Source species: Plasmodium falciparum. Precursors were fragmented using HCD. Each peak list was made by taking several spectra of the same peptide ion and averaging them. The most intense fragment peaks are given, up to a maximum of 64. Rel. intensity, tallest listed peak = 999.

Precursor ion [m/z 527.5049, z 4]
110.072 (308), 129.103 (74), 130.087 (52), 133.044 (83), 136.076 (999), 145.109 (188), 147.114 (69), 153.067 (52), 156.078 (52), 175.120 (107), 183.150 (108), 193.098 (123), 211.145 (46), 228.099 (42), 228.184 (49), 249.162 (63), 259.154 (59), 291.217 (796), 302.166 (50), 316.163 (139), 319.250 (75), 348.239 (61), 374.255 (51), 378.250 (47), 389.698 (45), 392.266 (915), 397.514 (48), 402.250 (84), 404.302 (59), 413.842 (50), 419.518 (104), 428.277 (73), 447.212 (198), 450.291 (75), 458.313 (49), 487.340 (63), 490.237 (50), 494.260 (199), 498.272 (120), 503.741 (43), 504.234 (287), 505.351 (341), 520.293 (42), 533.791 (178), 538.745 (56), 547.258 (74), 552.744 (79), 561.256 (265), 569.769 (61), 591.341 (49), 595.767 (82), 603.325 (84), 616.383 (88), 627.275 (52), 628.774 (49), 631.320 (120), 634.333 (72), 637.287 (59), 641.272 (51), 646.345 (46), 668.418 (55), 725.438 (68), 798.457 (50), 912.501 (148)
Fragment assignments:
| m/z | ion |
|---|---|
| 291.217 | y1 |
| 392.266 | y2 |
| 505.351 | y3 |
| 668.418 | y4 |
| 725.438 | y5 |
| 494.260 | b3 |
| 631.320 | b4 |
| 316.163 | b4²⁺ |
| 389.698 | b5²⁺ |
| 447.212 | b6²⁺ |
| 504.234 | b7²⁺ |
| 561.256 | b8²⁺ |
| 641.272 | b9²⁺ |
| 374.255 | y2-H2O |
| 487.340 | y3-H2O |
| 552.744 | b8-NH3²⁺ |
| 603.325 | a4 |
| 110.072 | imm. H |
| 133.044 | imm. C(cam) |
| 136.076 | imm. Y |
| 145.109 | tag ion |
Assignment: [+144.1021]-MFAHFDNNC[+57.0215]TGYLTK[+144.1021] (99%)
Mods: an iTRAQ 4-plex tag on the N-terminus, carbamidomethylation on C9 and an iTRAQ 4-plex tag on K15 | Intensity explained: 64%